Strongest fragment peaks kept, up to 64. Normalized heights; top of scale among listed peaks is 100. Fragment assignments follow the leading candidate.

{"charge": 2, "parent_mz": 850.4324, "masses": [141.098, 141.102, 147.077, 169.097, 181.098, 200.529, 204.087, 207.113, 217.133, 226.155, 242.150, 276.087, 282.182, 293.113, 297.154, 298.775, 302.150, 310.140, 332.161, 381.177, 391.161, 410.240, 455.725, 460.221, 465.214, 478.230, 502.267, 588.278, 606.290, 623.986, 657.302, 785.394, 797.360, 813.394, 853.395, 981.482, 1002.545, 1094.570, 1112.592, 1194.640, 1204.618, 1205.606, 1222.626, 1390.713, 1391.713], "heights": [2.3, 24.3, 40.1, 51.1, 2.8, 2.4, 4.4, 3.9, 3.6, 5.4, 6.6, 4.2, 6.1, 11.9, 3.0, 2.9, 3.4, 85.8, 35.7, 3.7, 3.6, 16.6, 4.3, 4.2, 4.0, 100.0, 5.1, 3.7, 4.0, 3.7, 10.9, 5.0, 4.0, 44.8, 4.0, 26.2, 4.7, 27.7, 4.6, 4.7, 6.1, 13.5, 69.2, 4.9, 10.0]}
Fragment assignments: int. PA-CO at 141.102; y1 at 147.077; int. PA at 169.097; b2 at 226.155; int. LQ at 242.150; int. PAL at 282.182; y2-NH3 at 293.113; int. QPA at 297.154; int. PFG at 302.150; y2 at 310.140; int. YPA at 332.161; y3 at 381.177; int. PALQ at 410.240; b8^2+ at 455.725; y4-H2O at 460.221; int. PFGY at 465.214; y4 at 478.230; y5 at 606.290; a7 at 785.394; b7 at 813.394; b9 at 981.482; b10 at 1094.570; a11 at 1194.640; b11-H2O at 1204.618; b11-NH3 at 1205.606; b11 at 1222.626; b13 at 1390.713
Interpretation: KPFGYGYPALQPAYQ (99%)
Calculated mass: 1698.8406 Da
Precursor error: +5.7 ppm
Source protein: SEC24 homolog B, COPII coat complex component (Sec24b, Q80ZX0)
Taxon: Mus musculus
Neutral mass: 1698.850 Da

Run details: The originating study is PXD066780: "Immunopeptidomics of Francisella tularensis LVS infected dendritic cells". Undigested sample; no protease applied. Run on Q Exactive.